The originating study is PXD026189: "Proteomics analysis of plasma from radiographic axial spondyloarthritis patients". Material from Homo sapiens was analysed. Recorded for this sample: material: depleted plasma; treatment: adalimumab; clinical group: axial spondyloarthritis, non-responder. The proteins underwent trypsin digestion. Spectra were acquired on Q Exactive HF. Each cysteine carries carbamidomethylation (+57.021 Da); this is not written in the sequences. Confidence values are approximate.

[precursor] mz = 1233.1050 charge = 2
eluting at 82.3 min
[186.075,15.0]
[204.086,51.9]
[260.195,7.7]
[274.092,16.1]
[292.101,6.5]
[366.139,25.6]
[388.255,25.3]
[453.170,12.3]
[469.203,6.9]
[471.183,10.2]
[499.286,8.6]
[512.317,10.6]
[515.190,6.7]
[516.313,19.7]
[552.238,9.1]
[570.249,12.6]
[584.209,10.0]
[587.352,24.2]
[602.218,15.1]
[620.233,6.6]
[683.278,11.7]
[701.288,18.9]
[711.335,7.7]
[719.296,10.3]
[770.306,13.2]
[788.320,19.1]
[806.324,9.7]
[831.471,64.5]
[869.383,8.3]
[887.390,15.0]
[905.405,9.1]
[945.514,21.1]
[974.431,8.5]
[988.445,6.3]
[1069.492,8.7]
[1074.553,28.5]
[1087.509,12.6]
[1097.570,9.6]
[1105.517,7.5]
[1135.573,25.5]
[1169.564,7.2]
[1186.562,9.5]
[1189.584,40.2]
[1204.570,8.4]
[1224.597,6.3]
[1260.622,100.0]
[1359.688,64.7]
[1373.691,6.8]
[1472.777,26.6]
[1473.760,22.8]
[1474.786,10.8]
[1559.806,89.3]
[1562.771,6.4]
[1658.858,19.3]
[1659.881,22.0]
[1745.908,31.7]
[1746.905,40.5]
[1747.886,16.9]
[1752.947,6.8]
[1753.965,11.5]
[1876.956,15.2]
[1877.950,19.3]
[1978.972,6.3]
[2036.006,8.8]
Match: VSN(+0.98)GAGTMSVSLVADENPFAQGALK at M+1, fairly high
Matched intensity: 65%
Explained peaks:
1260.62 y12+
1559.81 y15+
1359.69 y13+
831.47 y8+
1746.91 y17+ 13C
1189.58 y11+
1745.91 y17+
1074.55 y10+
1472.78 y14+
388.26 y4+
587.35 y6+
945.51 y9+
516.31 y5+
1658.86 y16+
1877.95 y18+ 13C
788.32 b9-H2O+
701.29 b8-H2O+
1876.96 y18+
887.39 b10-H2O+
570.25 b7-H2O+
1087.51 b12-H2O+
719.30 b8+
806.32 b9+
1186.56 b13-H2O+
905.41 b10+
499.29 y5-NH3+
974.43 b11-H2O+
1204.57 b13+
260.20 y2+
1105.52 b12+
469.20 b6-H2O+